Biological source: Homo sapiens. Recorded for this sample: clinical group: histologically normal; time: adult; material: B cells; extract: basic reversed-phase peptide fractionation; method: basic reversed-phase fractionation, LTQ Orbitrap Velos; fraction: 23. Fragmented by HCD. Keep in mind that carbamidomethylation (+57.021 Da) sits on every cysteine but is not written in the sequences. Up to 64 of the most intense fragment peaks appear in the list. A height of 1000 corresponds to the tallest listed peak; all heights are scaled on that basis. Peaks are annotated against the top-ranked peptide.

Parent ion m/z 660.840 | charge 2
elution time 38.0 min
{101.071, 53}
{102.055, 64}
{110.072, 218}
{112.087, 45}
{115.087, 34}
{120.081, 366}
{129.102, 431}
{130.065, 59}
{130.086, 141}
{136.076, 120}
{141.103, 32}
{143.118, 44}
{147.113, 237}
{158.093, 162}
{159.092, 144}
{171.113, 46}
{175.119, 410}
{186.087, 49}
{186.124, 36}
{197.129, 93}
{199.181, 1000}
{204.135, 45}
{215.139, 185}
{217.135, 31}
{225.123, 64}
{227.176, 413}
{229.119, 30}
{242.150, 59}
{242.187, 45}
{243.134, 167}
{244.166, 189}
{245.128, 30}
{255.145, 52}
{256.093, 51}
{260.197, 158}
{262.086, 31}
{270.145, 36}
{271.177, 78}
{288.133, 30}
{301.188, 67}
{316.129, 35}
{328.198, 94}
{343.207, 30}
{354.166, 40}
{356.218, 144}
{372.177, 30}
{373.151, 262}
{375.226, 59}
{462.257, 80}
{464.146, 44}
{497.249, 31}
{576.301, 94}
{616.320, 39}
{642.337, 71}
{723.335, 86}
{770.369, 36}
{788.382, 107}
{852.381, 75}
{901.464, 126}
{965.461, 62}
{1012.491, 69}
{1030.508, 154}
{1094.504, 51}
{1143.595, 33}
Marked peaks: 102.055 = imm(E), 129.102 = y1-H2O, 130.086 = y1-NH3, 147.113 = y1, 199.181 = a2, 227.176 = b2, 242.187 = y2-H2O, 260.197 = y2, 354.166 = ELE-H2O internal, 356.218 = b3, 372.177 = ELE internal, 375.226 = y3, 462.257 = y4, 464.146 = M[+15.9949]NSD internal, 576.301 = y5, 723.335 = y6, 788.382 = y7-CH4SO, 852.381 = y7, 901.464 = y8-CH4SO, 965.461 = y8, 1030.508 = y9-CH4SO, 1094.504 = y9, 1143.595 = y10-CH4SO
ID: LLELEM[+15.9949]NSDLK
Match probability: 0.99
PTMs: oxidation on M6
Chemical formula: C56H97N13O21S
Calculated monoisotopic mass: 1319.6643 Da
Explained intensity: 50%
Cleavages seen: 9 of 10
From protein: Small ribosomal subunit protein eS7 (RPS7, P62081)
Residues: 27-37
Protein's organism: Homo sapiens
Order not shown by the fragments: none